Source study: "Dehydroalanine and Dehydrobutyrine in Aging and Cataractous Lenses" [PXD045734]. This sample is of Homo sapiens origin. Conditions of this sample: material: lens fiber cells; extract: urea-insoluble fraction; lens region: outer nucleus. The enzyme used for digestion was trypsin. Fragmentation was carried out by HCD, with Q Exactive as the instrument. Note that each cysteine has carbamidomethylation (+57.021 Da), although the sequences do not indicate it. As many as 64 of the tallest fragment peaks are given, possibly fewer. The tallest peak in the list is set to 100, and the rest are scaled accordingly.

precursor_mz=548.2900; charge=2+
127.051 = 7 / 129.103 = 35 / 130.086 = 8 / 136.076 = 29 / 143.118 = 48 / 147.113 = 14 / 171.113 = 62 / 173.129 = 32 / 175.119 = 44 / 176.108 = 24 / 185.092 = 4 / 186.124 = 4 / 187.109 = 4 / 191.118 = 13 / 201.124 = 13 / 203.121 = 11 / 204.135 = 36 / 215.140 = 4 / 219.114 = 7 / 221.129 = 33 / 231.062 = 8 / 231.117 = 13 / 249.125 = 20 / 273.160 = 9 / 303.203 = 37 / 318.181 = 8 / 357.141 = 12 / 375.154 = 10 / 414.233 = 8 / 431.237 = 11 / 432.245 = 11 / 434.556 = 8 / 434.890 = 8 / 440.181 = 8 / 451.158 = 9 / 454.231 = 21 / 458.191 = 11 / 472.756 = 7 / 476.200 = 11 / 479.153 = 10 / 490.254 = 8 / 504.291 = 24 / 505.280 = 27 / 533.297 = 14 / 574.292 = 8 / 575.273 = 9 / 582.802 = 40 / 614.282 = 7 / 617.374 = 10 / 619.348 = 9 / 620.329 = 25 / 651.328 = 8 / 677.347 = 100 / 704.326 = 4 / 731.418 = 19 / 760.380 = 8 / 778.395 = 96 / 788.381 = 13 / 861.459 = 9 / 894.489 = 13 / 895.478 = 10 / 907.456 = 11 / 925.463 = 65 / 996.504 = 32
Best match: VAFTGSTEVGK
Certainty: high
Mods: none
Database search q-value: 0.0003
Protein: Aldehyde dehydrogenase 1A1 (ALDH1A1, P00352)
Observed mass: 1094.565 Da
Peak identities:
y1 +K	147.11
y2 +G	204.14
y3 +V	303.20
y4 +E	432.25
y5 +T	533.30
y6 +S	620.33
y7 +G	677.35
y8 +T	778.40
y9 +F	925.46
y10 +A	996.50
b2 +VA	171.11
b3 +F	318.18
y1-H2O	129.10
y1-NH3	130.09
y2-H2O	186.12
y2-NH3	187.11
y4-H2O	414.23
y8-H2O	760.38
y9-H2O	907.46
y9-H2O++	454.23
a2	143.12
internal-AF-CO	191.12
internal-AF	219.11
internal-FT-CO	221.13
internal-FT	249.13
internal-GSTE	375.15